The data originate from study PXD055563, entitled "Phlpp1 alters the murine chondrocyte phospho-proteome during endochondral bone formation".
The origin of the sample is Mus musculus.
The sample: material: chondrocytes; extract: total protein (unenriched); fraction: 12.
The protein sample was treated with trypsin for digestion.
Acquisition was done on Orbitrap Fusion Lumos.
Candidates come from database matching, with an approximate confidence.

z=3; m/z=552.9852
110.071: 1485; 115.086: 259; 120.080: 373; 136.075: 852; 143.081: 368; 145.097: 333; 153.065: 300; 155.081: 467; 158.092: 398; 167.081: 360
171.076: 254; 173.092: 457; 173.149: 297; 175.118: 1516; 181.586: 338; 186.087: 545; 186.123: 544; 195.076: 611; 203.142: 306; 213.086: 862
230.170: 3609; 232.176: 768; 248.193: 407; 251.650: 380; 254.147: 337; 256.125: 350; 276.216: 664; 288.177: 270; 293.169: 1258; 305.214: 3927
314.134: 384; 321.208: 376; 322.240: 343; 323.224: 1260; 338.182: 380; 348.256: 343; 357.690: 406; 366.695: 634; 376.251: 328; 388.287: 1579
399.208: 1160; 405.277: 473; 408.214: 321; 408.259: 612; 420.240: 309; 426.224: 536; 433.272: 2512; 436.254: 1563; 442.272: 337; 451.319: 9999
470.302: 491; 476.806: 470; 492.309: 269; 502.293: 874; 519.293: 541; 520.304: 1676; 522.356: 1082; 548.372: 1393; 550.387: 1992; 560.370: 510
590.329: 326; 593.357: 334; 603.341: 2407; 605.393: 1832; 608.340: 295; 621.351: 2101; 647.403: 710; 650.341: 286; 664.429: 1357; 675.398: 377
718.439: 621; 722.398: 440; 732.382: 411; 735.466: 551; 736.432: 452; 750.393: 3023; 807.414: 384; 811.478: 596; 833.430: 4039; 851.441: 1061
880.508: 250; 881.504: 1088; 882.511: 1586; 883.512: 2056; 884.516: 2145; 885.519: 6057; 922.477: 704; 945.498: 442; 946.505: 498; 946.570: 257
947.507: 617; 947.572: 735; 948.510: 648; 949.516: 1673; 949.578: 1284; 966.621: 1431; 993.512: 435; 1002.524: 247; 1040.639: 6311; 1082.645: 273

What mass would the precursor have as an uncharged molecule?
It is 1655.934 Da, since (m/z − 1.00728) × 3 gives that value.

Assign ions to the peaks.
  451.319 y1+
  550.387 y2+
  664.429 y3+
  735.466 y4+
  433.272 b1+
  520.304 b2+
  621.351 b3+
  750.393 b4+
  851.441 b5+
  922.477 b6+
  993.512 b7+
  647.403 y3-NH3+
  718.439 y4-NH3+
  502.293 b2-H2O+
  603.341 b3-H2O+
  732.382 b4-H2O+
  833.430 b5-H2O+
  405.277 a1+
  492.309 a2+
  593.357 a3+
  722.398 a4+
  305.214 cleaved tag

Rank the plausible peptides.
[TMTpro]-QSTETAANVK[TMTpro] (confidence 99%)

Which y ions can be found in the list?
y1, y2, y3 and y4.

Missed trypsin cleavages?
No, none.